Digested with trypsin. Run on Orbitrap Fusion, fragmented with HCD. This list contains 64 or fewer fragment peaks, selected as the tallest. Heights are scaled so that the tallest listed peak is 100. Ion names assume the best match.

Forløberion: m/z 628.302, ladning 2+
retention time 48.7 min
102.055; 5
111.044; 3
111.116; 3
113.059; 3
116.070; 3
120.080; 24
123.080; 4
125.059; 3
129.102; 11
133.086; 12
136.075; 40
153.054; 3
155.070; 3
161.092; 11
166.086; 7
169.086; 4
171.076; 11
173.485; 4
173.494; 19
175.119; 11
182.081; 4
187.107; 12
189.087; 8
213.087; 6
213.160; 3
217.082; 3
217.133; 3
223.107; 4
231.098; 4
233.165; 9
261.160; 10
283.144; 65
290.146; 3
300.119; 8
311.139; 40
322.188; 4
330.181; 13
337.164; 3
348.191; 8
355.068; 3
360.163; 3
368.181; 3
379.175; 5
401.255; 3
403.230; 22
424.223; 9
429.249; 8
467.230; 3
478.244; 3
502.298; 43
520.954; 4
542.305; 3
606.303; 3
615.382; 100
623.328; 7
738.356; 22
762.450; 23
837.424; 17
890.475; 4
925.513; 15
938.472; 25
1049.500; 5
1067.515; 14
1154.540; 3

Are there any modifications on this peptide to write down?
No modifications to list.

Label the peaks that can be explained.
166.086 [y1+ +F], 223.107 [y2+ +G], 467.230 [y4+ +PF], 623.328 [y5+ +R], 738.356 [y6+ +D], 837.424 [y7+ +V], 938.472 [y8+ +T], 1067.515 [y9+ +E], 1154.540 [y10+ +S], 189.087 [b2+ +TS], 606.303 [y5-NH3+], 1049.500 [y9-H2O+], 171.076 [b2-H2O+], 300.119 [b3-H2O+], 161.092 [a2+], 102.055 [immonium E], 120.080 [immonium F]

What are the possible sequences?
TSETVDRPFGF (very high, 99%)

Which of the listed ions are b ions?
b2.